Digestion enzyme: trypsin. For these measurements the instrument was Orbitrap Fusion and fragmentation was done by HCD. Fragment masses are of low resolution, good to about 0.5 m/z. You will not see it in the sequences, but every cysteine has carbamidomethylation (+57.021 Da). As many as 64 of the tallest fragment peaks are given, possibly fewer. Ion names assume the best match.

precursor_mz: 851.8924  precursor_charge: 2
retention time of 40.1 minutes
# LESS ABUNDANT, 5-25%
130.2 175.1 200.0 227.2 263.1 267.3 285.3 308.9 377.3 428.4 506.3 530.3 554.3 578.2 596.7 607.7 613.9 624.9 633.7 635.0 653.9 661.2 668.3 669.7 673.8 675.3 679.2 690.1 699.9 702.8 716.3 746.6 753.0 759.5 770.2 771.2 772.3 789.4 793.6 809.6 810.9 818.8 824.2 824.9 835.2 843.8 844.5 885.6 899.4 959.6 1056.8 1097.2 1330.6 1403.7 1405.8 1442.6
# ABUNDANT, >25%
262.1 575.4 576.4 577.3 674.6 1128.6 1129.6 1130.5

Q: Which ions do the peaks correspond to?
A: 175.1 [y1] | 262.1 [y2] | 575.4 [y5] | 690.1 [y6] | 673.8 [y11++] | 428.4 [b5] | 770.2 [b7] | 885.6 [b8] | 1128.6 [b10] | 843.8 [parent-NH3++] | 771.2 [b7 13C]

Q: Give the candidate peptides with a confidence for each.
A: AGLDAWRDQDPSESR
Match confidence: 99%